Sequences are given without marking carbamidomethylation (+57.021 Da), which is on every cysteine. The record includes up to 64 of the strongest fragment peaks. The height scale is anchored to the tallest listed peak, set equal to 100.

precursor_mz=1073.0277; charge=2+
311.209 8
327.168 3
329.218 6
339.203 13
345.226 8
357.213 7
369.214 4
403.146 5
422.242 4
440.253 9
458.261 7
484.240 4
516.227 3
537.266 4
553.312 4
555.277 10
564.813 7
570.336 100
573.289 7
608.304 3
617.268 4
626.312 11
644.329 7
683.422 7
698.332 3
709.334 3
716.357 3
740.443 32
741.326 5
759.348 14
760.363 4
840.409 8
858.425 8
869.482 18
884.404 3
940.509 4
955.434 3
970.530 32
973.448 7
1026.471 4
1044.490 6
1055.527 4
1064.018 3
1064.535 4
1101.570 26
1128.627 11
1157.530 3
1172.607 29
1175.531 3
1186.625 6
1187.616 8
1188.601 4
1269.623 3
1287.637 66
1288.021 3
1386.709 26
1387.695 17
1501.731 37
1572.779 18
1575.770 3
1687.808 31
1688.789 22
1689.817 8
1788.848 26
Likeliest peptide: AATLTDADVDAMTEGLPQGLR
Probability: 0.99
Also possible: none
Modified residues: none
Formula: C89H149N25O34S
Error: -0.5 ppm
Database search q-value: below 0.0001
Protein: non-specific serine/threonine protein kinase (MXAN_1234, Q1DCY0)
Protein's organism: Myxococcus xanthus
Neutral mass: 2144.041 Da
Fragment assignments: 345.226 -> y3, 570.336 -> y5, 683.422 -> y6, 740.443 -> y7, 869.482 -> y8, 970.530 -> y9, 1101.570 -> y10, 1172.607 -> y11, 1287.637 -> y12, 1386.709 -> y13, 1501.731 -> y14, 1572.779 -> y15, 1687.808 -> y16, 1788.848 -> y17, 357.213 -> b4, 458.261 -> b5, 573.289 -> b6, 644.329 -> b7, 759.348 -> b8, 858.425 -> b9, 973.448 -> b10, 1044.490 -> b11, 1175.531 -> b12, 553.312 -> y5-17, 1269.623 -> y12-18, 339.203 -> b4-18, 440.253 -> b5-18, 555.277 -> b6-18, 626.312 -> b7-18, 840.409 -> b9-18, 955.434 -> b10-18, 1026.471 -> b11-18, 1157.530 -> b12-18, 329.218 -> a4, 1064.018 -> precursor-18^2+, 403.146 -> internal TDAD

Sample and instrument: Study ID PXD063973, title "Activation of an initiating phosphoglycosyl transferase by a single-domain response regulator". Sample from Myxococcus xanthus DK 1622. Recorded for this sample: strain: DK1622 background; material: cells. enzyme=trypsin. The measurements used Orbitrap Exploris 480 as the mass spectrometer and HCD for fragmentation.